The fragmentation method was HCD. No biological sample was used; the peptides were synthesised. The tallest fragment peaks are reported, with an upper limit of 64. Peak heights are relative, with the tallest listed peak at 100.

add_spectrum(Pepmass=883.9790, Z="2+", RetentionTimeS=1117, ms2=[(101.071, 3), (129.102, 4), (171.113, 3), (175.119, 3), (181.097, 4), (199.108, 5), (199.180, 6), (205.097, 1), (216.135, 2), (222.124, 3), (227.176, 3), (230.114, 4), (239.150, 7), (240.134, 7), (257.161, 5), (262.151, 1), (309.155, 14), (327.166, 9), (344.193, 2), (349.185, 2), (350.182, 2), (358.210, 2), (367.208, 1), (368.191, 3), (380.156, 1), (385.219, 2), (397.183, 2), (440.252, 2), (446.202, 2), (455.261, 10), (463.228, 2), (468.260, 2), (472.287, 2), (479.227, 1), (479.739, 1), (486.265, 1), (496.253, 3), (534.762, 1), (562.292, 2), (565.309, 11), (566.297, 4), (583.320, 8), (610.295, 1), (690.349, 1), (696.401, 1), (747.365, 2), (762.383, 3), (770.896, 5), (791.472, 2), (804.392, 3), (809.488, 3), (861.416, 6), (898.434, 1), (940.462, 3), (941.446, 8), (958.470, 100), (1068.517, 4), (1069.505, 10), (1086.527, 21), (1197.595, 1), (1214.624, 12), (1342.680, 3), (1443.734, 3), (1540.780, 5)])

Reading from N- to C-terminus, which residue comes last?
It is arginine (R).

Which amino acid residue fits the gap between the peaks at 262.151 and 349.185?
The gap is 87.034, which matches serine (S), residue mass 87.032.

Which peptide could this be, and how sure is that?
1) LLPTQKQPGGGQVNSSR (prob. 0.99)

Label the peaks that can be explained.
958.470 = y10; 1086.527 = y11; 309.155 = int. PTQ-H2O; 1214.624 = y12; 1069.505 = y11-NH3; 455.261 = int. PTQK; 327.166 = int. PTQ; 583.320 = int. PTQKQ; 941.446 = y10-NH3; 861.416 = y9; 199.180 = a2; 770.896 = y15++; 1540.780 = y15; 199.108 = int. PT; 257.161 = int. QK; 1068.517 = y11-H2O; 230.114 = int. TQ; 181.097 = int. PT-H2O; 809.488 = b7; 496.253 = int. PGGGQV; 940.462 = y10-H2O; 1443.734 = y14; 1342.680 = y13; 227.176 = b2; 804.392 = y8; 171.113 = int. PT-CO; 762.383 = y15-NH3++; 101.071 = immonium Q; 175.119 = y1; 463.228 = y4; 349.185 = y3; 791.472 = b7-H2O; 385.219 = int. QKQ; 397.183 = int. PGGGQ; 440.252 = int. LPTQ; 562.292 = y5; 358.210 = int. TQK; 446.202 = y4-NH3; 534.762 = y11-H2O++; 486.265 = int. TQKQ; 479.739 = y10++; 262.151 = y2; 690.349 = y6; 1197.595 = y12-NH3

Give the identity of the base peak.
The identity of the m/z 958.470 peak is y10: the last 10 residues (PGGGQVNSSR), charge 1+.